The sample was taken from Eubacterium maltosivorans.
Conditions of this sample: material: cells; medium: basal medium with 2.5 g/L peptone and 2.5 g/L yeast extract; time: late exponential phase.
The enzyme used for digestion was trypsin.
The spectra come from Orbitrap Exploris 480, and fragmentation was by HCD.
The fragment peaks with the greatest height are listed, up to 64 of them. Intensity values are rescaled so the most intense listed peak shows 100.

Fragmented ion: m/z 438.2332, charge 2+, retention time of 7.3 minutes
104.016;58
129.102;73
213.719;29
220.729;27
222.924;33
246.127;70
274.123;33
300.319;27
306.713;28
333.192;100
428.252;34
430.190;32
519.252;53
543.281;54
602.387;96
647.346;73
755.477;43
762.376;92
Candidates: {"IDKADWK": 0.99}
Modified residues: none; Cleavages seen: 5 of 6; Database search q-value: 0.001; Species: Eubacterium maltosivorans
Peaks accounted for: 333.192 = y2; 762.376 = y6; 129.102 = y1-H2O; 647.346 = y5; 543.281 = b5; 519.252 = y4; 428.252 = b4; 430.190 = internal DKAD